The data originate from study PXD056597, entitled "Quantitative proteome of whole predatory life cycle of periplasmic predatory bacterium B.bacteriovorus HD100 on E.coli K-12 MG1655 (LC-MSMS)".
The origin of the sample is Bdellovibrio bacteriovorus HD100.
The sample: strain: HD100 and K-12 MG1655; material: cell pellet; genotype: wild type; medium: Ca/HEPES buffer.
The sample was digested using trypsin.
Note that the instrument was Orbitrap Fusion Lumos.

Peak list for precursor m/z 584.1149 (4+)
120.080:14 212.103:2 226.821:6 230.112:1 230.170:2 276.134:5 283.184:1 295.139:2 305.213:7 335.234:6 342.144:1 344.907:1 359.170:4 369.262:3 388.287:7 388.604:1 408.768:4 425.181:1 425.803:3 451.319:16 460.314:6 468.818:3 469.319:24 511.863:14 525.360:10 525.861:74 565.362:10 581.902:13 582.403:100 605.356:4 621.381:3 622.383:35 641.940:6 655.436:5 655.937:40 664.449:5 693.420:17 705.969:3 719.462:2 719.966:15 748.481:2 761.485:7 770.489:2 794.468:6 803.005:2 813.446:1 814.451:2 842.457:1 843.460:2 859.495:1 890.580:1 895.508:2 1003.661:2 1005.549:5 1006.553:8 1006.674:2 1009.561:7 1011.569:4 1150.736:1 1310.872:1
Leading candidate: (+304.21)-K(+304.21)LSIIFQTTAGNK(+304.21), probability 99%
Mods: a TMTpro tag on the N-terminus, a TMTpro tag on K1 and a TMTpro tag on K13 | Elemental formula: C88[13C]21H184N20[15N]6O28 | Calculated mass: 2332.4300 Da | Precursor mass error: +0.2 ppm | Matched intensity: 75% | Bonds covered: 12 of 12 | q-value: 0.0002 | Source protein: ABC transporter, substrate binding protein (appA, Q6ML31) | Location: 396-408 | Protein's organism: Bdellovibrio bacteriovorus | Observed mass: 2332.430 Da | Order not shown by the fragments: none
What each peak is:
120.080 14 immonium F
212.103 2 int. QT-H2O
226.821 6 ?
230.112 1 int. QT
230.170 2 ?
276.134 5 int. FQ
283.184 1 y2++
295.139 2 ?
305.213 7 tag ion
335.234 6 ?
342.144 1 ?
344.907 1 ?
359.170 4 ?
369.262 3 b1++
388.287 7 ?
388.604 1 ?
408.768 4 ?
425.181 1 ?
425.803 3 b2++
451.319 16 y1
460.314 6 b3-H2O++
468.818 3 ?
469.319 24 b3++
511.863 14 ?
525.360 10 ?
525.861 74 b4++
565.362 10 y2
581.902 13 ?
582.403 100 b5++
605.356 4 y3-NH3
621.381 3 ?
622.383 35 y3
641.940 6 ?
655.436 5 ?
655.937 40 b6++
664.449 5 ?
693.420 17 y4
705.969 3 ?
719.462 2 ?
719.966 15 b7++
748.481 2 ?
761.485 7 b8-H2O++
770.489 2 b8++
794.468 6 y5
803.005 2 ?
813.446 1 ?
814.451 2 ?
842.457 1 ?
843.460 2 ?
859.495 1 ?
890.580 1 ?
895.508 2 y6
1003.661 2 ?
1005.549 5 ?
1006.553 8 y7-NH3
1006.674 2 ?
1009.561 7 ?
1011.569 4 ?
1150.736 1 ?
1310.872 1 b6